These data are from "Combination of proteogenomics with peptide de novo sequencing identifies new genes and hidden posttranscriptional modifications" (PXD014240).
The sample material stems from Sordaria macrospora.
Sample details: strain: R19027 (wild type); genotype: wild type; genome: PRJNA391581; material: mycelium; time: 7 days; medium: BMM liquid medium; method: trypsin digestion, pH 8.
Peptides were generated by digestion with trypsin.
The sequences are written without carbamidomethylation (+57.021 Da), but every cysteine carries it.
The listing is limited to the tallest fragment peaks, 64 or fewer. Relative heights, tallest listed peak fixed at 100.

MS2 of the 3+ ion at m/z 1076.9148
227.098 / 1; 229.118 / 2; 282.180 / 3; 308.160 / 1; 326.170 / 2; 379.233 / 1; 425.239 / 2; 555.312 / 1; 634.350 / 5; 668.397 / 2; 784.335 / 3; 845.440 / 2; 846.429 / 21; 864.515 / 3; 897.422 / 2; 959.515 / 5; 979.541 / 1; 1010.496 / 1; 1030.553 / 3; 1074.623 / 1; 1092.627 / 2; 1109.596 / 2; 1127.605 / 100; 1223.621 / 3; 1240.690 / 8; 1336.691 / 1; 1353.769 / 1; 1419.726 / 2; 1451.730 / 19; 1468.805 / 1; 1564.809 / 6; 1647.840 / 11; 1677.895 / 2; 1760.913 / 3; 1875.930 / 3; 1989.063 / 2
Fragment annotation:
| m/z | ion |
|---|---|
| 634.350 | y6 |
| 846.429 | y8 |
| 959.515 | y9 |
| 1030.553 | y10 |
| 1127.605 | y11 |
| 1240.690 | y12 |
| 1353.769 | y13 |
| 1468.805 | y14 |
| 229.118 | b2 |
| 326.170 | b3 |
| 425.239 | b4 |
| 979.541 | b9 |
| 1092.627 | b10 |
| 1647.840 | b15 |
| 1760.913 | b16 |
| 1109.596 | y11-H2O |
| 308.160 | b3-H2O |
| 1074.623 | b10-H2O |
| 282.180 | int LPA |
| 379.233 | int PALP |
| 555.312 | int PESIK |
| 668.397 | int PESIKL |
First choice: EVPVPESIKLPVDEDLDLLPALPDSIATSR (prob. 90%)
Molecular formula: C144H238N34O49 | Share of listed intensity explained: 78% | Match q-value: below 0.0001 | From protein: Involucrin repeat protein (SMACR_04816, A0A8S8ZXQ8) | Position in protein: 2653-2682 | Protein's organism: Sordaria macrospora | Neutral mass: 3227.723 Da | Residues whose order the peaks leave open: E1-V2, P5-K9, P11-D15, P23-D24, S25-R30